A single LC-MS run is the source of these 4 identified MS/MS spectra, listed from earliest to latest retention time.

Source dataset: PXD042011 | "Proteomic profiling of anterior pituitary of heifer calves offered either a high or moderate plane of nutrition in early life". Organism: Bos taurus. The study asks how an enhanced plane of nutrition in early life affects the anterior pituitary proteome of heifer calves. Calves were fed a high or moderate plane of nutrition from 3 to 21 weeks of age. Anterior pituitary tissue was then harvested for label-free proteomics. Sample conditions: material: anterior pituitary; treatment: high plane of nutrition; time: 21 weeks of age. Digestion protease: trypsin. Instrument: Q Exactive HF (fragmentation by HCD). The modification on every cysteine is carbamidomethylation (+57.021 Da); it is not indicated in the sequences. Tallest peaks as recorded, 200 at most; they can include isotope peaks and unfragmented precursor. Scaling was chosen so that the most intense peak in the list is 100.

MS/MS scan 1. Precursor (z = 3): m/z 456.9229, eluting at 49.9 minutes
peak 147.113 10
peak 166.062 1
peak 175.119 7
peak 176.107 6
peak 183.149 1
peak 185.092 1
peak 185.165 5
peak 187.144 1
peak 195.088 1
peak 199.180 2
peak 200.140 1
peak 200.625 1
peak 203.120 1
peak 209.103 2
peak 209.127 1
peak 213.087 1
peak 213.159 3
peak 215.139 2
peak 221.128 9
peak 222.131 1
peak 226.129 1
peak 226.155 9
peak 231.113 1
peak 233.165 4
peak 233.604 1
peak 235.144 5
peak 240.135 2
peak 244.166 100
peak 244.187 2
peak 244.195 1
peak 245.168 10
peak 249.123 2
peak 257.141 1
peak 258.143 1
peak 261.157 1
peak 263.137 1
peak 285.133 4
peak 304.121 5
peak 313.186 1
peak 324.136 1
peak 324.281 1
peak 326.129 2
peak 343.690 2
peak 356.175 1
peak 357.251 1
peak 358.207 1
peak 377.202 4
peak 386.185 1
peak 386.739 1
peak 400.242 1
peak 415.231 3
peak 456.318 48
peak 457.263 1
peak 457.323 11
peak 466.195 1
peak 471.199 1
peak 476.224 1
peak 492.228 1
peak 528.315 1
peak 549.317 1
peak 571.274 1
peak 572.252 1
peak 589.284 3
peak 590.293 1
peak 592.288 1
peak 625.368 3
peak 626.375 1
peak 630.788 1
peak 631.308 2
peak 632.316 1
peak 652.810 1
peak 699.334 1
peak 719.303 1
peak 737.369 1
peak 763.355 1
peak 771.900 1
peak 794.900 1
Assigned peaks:
147.113 → y1 +K
261.157 → y2 +N
358.207 → y3 +P
415.231 → y4 +G
528.315 → y5 +L
625.368 → y6 +P
313.186 → y6^2
631.308 → b5
626.375 → y6 isotope
632.316 → b5 isotope
Peptide call: KLEEMLPLGPNK, probability 0.85
Source protein: Constitutive coactivator of peroxisome proliferator-activated receptor gamma (FAM120B, A6QNT4)
Protein's organism: Bos taurus
Order taken from the database: K1-M5

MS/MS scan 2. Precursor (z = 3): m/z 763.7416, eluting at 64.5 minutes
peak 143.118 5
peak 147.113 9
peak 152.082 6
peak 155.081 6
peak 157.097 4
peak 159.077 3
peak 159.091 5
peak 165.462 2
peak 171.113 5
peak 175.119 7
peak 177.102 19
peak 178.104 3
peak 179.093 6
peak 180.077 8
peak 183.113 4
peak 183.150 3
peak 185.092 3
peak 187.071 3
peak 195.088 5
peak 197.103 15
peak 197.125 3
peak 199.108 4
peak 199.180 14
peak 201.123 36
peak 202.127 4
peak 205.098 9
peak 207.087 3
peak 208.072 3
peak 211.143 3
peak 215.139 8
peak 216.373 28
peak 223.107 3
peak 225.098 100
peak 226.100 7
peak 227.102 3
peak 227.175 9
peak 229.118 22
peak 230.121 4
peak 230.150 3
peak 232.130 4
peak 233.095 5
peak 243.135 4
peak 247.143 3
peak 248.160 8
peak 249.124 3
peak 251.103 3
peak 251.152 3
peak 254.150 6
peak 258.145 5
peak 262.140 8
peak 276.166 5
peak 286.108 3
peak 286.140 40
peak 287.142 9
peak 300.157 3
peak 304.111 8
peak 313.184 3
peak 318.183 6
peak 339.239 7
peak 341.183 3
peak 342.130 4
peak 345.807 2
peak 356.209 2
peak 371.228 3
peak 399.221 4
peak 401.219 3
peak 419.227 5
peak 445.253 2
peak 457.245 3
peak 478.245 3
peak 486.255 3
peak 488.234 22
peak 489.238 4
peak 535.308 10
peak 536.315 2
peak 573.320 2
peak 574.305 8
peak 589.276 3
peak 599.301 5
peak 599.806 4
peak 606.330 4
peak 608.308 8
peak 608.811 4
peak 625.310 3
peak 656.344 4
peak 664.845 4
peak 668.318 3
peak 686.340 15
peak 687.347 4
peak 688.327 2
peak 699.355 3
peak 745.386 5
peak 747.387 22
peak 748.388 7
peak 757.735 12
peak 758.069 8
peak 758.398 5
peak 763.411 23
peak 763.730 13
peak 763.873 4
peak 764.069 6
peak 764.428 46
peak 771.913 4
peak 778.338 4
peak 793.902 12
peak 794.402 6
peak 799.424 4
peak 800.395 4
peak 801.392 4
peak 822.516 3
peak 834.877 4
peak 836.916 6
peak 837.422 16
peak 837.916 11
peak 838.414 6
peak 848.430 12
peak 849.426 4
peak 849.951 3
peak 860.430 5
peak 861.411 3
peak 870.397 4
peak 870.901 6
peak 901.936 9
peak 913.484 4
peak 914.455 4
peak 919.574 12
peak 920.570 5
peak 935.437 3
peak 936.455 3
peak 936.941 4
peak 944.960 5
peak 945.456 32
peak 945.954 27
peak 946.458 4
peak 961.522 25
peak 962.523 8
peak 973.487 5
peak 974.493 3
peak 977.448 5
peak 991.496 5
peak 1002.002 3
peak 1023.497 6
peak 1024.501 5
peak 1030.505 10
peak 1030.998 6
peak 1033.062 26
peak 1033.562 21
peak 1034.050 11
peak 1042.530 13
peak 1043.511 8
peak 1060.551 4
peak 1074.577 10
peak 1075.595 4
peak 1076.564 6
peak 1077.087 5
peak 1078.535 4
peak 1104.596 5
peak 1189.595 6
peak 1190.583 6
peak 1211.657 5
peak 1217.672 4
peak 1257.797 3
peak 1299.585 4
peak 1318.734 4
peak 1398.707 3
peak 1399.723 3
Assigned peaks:
147.113 → y1 +K
248.160 → y2 +T
535.308 → y5 +SSL
747.387 → y7 +PD
848.430 → y8 +T
961.522 → y9 +L
1211.657 → y11 +HI
606.330 → y11^2
699.355 → y13^2 +GE
799.424 → y15^2 +SL
849.951 → y16^2 +T
1033.062 → y20^2
1076.564 → y21^2 +S
225.098 → b2 +HS
478.245 → b5 +PGV
1078.535 → b11
608.308 → b12^2 +H
664.845 → b13^2 +I
771.913 → b15^2 +LT
230.150 → y2-H2O
207.087 → b2-H2O
573.320 → b6-H2O
1060.551 → b11-H2O
599.301 → b12-H2O^2
197.103 → a2
757.735 → p-H2O^3
254.150 → int PGV
258.145 → int SLG
300.157 → int LGE
341.183 → int SPGV
371.228 → int GVIT
226.100 → b2 isotope
536.315 → y5 isotope
599.806 → b12-H2O^2 isotope
608.811 → b12^2 isotope
748.388 → y7 isotope
758.069 → p-H2O^3 isotope
758.398 → p-H2O^3 2nd isotope
962.523 → y9 isotope
1033.562 → y20^2 isotope
Peptide call: HSPGVITSLGEHILTPDSSLTK, probability 0.99
Source protein: Microtubule associated protein 1A (MAP1A, A0A3Q1M9Z4)
Protein's organism: Bos taurus
Order taken from the database: P3-V5, S8-L9, G10-E11, P16-D17, S18-L20
Another precursor seems to contribute: DLGLSESGEEVNAAILDEGGRR, charge 3, m/z 763.04; its peaks: y1 175.119, b2 229.118, b3 286.140, b4 399.221, b5 486.255, y5 574.305, y13 1399.723

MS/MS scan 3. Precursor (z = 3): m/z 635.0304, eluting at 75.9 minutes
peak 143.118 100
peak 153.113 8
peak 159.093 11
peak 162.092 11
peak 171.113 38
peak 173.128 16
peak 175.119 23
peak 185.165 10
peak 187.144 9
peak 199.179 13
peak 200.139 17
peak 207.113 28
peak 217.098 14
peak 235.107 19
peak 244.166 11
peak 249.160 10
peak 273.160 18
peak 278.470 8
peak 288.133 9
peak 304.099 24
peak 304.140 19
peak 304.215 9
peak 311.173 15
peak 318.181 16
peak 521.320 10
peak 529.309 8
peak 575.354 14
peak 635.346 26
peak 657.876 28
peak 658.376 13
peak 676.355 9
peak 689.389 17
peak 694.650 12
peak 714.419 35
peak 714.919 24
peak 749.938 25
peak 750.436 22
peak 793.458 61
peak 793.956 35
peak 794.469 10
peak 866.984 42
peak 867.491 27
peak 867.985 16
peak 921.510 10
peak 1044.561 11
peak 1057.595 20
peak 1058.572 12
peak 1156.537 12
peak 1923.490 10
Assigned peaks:
175.119 → y1 +R
575.354 → y5
689.389 → y6 +N
1057.595 → y10
529.309 → y10^2
657.876 → y12^2 +TR
714.419 → y13^2 +I
749.938 → y14^2 +A
793.458 → y15^2 +S
866.984 → y16^2 +F
171.113 → b2 +GL
318.181 → b3 +F
143.118 → a2
207.113 → int FS-CO
217.098 → int FS-H2O
235.107 → int FS
658.376 → y12^2 isotope
714.919 → y13^2 isotope
750.436 → y14^2 isotope
793.956 → y15^2 isotope
867.491 → y16^2 isotope
867.985 → y16^2 2nd isotope
Peptide call: GLFSAITRPTAVNSLISR, probability 0.99
Source protein: E3 UFM1-protein ligase 1 (UFL1, A1A4I9)
Protein's organism: Bos taurus
Order taken from the database: G1-L2, T7-R8, P9-V12, S14-S17

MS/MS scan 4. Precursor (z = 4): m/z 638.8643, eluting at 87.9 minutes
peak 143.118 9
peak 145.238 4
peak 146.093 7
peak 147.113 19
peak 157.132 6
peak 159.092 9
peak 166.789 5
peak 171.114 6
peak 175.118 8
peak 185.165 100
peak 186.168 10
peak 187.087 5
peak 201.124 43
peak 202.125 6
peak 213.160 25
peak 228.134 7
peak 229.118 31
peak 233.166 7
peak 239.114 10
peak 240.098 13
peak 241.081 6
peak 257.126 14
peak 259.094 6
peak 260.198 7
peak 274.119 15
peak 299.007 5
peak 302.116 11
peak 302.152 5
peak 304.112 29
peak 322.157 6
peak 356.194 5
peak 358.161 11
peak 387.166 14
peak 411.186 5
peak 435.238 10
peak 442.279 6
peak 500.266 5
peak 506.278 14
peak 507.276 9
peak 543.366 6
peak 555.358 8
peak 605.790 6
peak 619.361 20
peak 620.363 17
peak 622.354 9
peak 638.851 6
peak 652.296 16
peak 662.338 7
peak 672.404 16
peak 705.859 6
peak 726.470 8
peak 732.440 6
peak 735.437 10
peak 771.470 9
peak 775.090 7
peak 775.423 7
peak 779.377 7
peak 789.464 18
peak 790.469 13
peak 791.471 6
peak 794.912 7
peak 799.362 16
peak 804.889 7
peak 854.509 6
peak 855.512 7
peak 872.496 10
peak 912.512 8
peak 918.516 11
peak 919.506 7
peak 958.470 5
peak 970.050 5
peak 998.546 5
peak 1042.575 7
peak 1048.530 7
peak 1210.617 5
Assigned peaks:
147.113 → y1 +K
260.198 → y2 +L
622.354 → y5 +FNT
735.437 → y6 +I
872.496 → y7 +H
912.512 → y15^2
1042.575 → y17^2 +FL
213.160 → b2 +LV
185.165 → a2
356.194 → int VQQ
186.168 → a2 isotope
Peptide call: LVQQFLTLRPDQQLHIFNTLK, probability 0.90
Source protein: Phosphatidate cytidylyltransferase 2 (CDS2, A0JNC1)
Protein's organism: Bos taurus
Order taken from the database: L1-V2, F5-L6, T7-L14, F17-T19
Another precursor seems to contribute: DLEEGILALM(+15.99)R, charge 2, m/z 638.33; its peaks: y1 175.118, b2 229.118, b3 358.161, y3 435.238, y4 506.278, y5 619.361, y6 732.440, y7 789.464